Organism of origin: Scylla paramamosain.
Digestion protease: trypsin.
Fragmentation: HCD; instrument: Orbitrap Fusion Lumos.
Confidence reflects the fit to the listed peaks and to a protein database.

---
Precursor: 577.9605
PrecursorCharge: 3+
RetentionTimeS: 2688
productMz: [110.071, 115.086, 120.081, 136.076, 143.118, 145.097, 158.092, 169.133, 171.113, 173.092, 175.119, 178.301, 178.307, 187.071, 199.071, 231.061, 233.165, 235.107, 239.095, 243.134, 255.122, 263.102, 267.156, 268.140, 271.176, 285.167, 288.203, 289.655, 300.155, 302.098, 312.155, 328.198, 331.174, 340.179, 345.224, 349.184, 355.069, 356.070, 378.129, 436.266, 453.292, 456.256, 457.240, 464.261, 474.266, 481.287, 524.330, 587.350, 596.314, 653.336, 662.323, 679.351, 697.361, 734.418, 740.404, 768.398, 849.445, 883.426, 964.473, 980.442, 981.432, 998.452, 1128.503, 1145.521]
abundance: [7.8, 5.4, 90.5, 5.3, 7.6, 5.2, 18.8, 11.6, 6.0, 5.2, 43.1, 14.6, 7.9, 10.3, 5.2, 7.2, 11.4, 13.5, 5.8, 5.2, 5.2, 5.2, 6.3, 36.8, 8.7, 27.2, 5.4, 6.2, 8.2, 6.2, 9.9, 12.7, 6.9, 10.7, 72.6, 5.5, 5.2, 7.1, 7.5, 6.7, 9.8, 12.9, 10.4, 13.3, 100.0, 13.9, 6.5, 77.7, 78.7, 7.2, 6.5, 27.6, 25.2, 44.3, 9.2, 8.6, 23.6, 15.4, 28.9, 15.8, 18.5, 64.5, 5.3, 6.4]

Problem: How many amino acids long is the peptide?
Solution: A total of 15 residues.

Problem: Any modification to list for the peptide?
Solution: Nope.

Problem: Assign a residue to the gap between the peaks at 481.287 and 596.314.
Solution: The residue matching the gap of 115.027 is aspartate (D), residue mass 115.027.

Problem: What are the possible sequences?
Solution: QRPVDTADDFIEGLR
Confidence: almost certain

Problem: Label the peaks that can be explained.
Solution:
175.119 → y1
288.203 → y2
345.224 → y3
474.266 → y4
587.350 → y5
734.418 → y6
849.445 → y7
964.473 → y8
285.167 → b2
481.287 → b4
596.314 → b5
697.361 → b6
349.184 → b6^2
768.398 → b7
883.426 → b8
998.452 → b9
1145.521 → b10
158.092 → y1-NH3
271.176 → y2-NH3
328.198 → y3-NH3
456.256 → y4-H2O
457.240 → y4-NH3
267.156 → b2-H2O
268.140 → b2-NH3
464.261 → b4-NH3
289.655 → b5-H2O^2
679.351 → b6-H2O
340.179 → b6-H2O^2
980.442 → b9-H2O
981.432 → b9-NH3
1128.503 → b10-NH3
453.292 → a4
740.404 → a7
143.118 → internal-GL-CO
145.097 → internal-TA-CO
171.113 → internal-GL
173.092 → internal-TA
187.071 → internal-AD
231.061 → internal-DD
235.107 → internal-DF-CO
243.134 → internal-IE
263.102 → internal-DF
300.155 → internal-IEG
302.098 → internal-ADD
312.155 → internal-PVD
378.129 → internal-DDF
120.081 → imm(F)

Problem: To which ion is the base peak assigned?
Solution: What appears at m/z 474.266 is y4, namely the last 4 residues (EGLR), charge 1+.

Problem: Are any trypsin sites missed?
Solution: The peptide contains none.

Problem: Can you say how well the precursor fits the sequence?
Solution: From the calculated m/z, 577.9602, an error of +0.5 ppm follows.